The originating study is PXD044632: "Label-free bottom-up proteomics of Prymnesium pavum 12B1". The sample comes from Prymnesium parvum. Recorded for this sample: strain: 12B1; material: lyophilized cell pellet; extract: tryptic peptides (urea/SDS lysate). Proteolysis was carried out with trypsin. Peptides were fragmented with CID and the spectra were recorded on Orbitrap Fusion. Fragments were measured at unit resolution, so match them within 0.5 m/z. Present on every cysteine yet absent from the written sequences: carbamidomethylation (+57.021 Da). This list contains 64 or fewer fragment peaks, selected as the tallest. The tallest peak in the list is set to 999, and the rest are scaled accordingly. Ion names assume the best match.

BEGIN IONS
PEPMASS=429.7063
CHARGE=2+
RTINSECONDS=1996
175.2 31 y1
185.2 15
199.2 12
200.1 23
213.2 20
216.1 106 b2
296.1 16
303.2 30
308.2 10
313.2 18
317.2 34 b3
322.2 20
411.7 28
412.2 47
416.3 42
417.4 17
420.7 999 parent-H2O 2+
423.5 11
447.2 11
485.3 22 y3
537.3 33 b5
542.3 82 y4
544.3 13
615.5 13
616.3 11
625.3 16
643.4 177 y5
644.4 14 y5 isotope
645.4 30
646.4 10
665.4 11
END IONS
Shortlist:
#1 TNTGYFR [0.99]
Modified residues: none
Monoisotopic mass: 857.4032 Da
Explained intensity: 78%
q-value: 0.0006